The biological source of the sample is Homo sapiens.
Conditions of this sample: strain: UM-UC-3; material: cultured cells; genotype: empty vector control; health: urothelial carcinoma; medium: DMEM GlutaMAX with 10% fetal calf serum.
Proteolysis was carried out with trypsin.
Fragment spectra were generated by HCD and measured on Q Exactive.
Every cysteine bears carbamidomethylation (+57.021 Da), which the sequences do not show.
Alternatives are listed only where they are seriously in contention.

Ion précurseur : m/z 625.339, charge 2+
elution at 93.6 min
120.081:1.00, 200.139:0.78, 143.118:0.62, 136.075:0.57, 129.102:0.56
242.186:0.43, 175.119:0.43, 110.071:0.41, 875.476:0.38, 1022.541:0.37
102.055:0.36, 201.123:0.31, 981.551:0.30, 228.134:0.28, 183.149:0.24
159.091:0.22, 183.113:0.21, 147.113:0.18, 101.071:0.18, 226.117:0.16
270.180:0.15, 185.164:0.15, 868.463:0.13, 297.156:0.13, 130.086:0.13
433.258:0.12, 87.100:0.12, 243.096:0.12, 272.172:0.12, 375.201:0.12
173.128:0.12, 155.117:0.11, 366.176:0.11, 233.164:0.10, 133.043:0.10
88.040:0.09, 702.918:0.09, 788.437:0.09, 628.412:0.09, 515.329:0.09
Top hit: NLFSCINLLR [0.99]
Mods: only the fixed ones | Explained intensity: 36% | Precursor neutral mass: 1248.663 Da | Order not fixed by the main ion series: N1-L2, N7-L9
Matched peaks: F immonium 120.081, a2 200.139, y1 175.119, y7 875.476, y8 1022.541, b2 228.134, b3 375.201, C(cam) immonium 133.043, y6 788.437, y5 628.412, y4 515.329